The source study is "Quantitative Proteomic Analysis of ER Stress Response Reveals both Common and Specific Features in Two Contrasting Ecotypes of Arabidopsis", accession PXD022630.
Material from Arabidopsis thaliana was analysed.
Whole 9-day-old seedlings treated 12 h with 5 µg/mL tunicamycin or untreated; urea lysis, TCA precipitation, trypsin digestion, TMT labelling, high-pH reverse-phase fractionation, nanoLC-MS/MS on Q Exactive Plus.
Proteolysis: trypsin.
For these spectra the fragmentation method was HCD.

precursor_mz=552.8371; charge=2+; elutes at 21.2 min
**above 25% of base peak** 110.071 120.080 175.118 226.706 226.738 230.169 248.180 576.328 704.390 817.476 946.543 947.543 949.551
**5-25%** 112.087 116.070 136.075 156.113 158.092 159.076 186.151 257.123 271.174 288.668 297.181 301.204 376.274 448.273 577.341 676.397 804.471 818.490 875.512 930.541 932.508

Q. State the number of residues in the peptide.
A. 7 residues in total.

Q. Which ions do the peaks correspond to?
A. 175.118 = y1 +R | 804.471 = y6 | 301.204 = b1 +(tmt)-A | 448.273 = b2 +F | 576.328 = b3 +Q | 704.390 = b4 +Q | 817.476 = b5 +I | 930.541 = b6 +I | 158.092 = y1-NH3 | 271.174 = y2-NH3 | 676.397 = a4 | 257.123 = QQ internal | 112.087 = imm R-NH3 | 120.080 = imm F | 230.169 = tag ion | 577.341 = b3 M+1 | 818.490 = b5 M+1

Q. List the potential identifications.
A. (tmt)-AFQQIIR
Match probability: 99%
Also possible: n/a